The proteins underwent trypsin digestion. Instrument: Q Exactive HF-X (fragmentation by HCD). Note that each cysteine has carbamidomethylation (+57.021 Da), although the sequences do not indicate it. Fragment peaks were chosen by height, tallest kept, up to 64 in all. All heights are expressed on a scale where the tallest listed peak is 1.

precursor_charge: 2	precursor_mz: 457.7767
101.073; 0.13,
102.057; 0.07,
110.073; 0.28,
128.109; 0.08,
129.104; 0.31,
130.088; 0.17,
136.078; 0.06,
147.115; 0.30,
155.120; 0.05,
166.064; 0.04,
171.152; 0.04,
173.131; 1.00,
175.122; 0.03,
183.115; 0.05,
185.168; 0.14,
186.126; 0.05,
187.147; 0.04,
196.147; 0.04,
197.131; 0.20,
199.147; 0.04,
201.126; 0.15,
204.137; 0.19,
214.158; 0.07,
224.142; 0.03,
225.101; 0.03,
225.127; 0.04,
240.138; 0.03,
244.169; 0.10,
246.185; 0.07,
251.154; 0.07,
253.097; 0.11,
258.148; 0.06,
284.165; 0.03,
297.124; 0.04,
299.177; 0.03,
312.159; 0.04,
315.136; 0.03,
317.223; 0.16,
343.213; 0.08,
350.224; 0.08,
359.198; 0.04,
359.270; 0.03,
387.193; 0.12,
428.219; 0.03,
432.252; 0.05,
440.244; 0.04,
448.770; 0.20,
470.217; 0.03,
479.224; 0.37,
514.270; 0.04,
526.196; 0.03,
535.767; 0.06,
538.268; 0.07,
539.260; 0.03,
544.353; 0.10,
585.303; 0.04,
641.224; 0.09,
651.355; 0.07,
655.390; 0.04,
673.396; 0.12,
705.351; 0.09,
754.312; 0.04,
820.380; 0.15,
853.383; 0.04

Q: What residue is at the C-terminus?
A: Lysine [K].

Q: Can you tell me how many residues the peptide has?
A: Peptide length = 8 residues.

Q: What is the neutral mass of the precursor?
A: 913.539 Da = 2 × (m/z − 1.00728).

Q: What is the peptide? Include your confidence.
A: QLEGQLVK
Posterior probability: 0.99

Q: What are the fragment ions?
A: a1 at 101.073 | imm E at 102.057 | y1-18 at 129.104 | y1-17 at 130.088 | y1 at 147.115 | a2 at 214.158 | b2-18 at 224.142 | b2-17 at 225.127 | y4^2+ at 244.169 | y2 at 246.185 | internal EGQ-18 at 297.124 | internal GQL at 299.177 | internal EGQ at 315.136 | y3 at 359.270 | b4 at 428.219 | p-18^2+ at 448.770 | b5-18 at 538.268 | y5 at 544.353 | b6-18 at 651.355 | y6-18 at 655.390 | y6 at 673.396

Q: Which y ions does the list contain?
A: y1, y2, y3, y4, y5 and y6.

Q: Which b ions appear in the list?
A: b4.

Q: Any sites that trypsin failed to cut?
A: Missed sites: 0.